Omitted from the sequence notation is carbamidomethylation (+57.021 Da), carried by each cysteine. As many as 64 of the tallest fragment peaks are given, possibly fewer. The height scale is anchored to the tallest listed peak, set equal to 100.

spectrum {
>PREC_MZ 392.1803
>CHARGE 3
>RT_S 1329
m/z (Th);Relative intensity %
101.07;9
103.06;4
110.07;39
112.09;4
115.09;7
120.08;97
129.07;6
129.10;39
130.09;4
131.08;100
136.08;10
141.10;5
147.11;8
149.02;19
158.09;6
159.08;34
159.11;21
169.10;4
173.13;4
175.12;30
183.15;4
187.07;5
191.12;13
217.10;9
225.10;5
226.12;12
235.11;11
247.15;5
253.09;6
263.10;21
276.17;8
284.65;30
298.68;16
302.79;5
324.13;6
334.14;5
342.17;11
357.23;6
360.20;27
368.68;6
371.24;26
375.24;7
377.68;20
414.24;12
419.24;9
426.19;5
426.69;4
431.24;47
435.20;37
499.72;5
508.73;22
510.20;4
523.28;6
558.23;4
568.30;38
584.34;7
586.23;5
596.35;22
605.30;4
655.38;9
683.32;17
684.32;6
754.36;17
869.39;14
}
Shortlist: {"SAFDADHAGQR": "99%"}
Matched intensity: 68% | Bond coverage: 8 of 10
What each peak is:
a2	131.08
immonium F	120.08
y4	431.24
immonium H	110.07
y5	568.30
y8²⁺	435.20
b2	159.08
y1	175.12
y5²⁺	284.65
y3	360.20
y9²⁺	508.73
internal FD	263.10
y7²⁺	377.68
y7	754.36
y6	683.32
y8	869.39
internal FD-CO	235.11
y6²⁺	342.17
immonium Q	101.07
y7-H2O²⁺	368.68
internal AG	129.07
y1-NH3	158.09
internal DH	253.09
internal ADH	324.13
internal DA	187.07
y8-H2O²⁺	426.19
internal AFD	334.14
internal DH-CO	225.10
y9-H2O²⁺	499.72
immonium R-NH3	112.09
y8-NH3²⁺	426.69

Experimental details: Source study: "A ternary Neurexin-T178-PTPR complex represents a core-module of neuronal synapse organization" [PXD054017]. Organisms in this study: Mus musculus and Rattus norvegicus. The peptides come from proteins digested with trypsin. Fragmentation mode: HCD.